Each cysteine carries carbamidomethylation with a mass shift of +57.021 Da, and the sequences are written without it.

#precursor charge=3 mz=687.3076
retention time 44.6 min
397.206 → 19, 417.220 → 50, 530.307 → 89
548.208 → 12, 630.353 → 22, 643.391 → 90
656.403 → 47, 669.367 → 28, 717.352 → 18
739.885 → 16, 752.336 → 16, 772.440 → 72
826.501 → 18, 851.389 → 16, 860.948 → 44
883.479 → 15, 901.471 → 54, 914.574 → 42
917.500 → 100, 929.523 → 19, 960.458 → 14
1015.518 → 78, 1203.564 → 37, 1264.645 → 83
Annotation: 417.220 [y3], 530.307 [y4], 643.391 [y5], 772.440 [y6], 901.471 [y7], 1015.518 [y8], 1203.564 [y10], 883.479 [y7-H2O]
Candidates, best first: {"NFFDWM[+15.9949]GMNEEILNQR": "probable", "NFFDWMGM[+15.9949]NEEILNQR": "unlikely"}
These differ only in where the modification sits.
Modifications: oxidation on M6
Chemical formula: C90H130N24O28S2
Calculated mass: 2058.8928 Da
Mass error: +4.0 ppm
Backbone bonds with an ion: 7 of 15
Organism: Arabidopsis thaliana
Order taken from the database: N1-M6, G7-M8, N14-R16

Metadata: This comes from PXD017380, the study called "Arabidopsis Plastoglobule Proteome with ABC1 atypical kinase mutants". The sample under study is from Arabidopsis thaliana. Sample conditions: strain: Col-0; time: 2.5 weeks growth; medium: soil, 16 hour photoperiod. Protease for the digest: trypsin. Spectrometer: Q Exactive.